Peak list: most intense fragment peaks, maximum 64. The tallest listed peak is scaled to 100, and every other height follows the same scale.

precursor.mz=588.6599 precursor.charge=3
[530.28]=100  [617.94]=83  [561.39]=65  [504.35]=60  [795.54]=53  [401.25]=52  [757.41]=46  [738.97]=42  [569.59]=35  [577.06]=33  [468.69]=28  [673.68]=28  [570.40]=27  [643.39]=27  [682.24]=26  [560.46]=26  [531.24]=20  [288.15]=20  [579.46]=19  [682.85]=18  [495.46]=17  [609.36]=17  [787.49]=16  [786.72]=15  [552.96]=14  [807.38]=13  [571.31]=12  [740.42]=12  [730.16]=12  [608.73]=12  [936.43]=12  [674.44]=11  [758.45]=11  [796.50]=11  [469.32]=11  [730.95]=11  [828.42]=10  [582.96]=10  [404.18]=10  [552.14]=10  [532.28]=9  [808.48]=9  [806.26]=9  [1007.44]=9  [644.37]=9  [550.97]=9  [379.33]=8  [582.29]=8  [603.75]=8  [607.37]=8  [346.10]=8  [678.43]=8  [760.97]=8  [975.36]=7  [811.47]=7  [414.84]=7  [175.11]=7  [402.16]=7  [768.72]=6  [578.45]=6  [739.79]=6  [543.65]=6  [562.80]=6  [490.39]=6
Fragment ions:
175.11	y1
288.15	y2
379.33	y6^2
401.25	y3
402.16	y3 13C
404.18	b8^2
414.84	y7^2
468.69	b9^2
495.46	b10-H2O^2
504.35	b10^2
530.28	y4
531.24	y4 13C
543.65	y9^2
561.39	b11^2
579.46	y10^2
582.96	precursor-H2O^3
607.37	b6
617.94	b12^2
643.39	y5
644.37	y5 13C
678.43	b7
682.24	b13^2
738.97	b14^2
757.41	y6
758.45	y6 13C
795.54	b15^2
807.38	b8
811.47	y7-NH3
828.42	y7
936.43	b9
1007.44	b10
Sequences that fit:
* TALHLAAEEANLELIR, 0.99
PTMs: none | Theoretical neutral mass: 1762.9577 Da | Precursor error: +0.1 ppm | Intensity explained: 65% | Bond coverage: 10 of 15 | Measured neutral mass: 1762.958 Da | Order not fixed by the main ion series: T1-A6

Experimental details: Conditions of this sample: run type: standard; material: synthetic tryptic peptide pool. Mass spectrometer: Orbitrap Fusion ETD. Fragmentation method: CID. Expect fragment mass errors of up to 0.5 m/z. Material: synthetic peptides.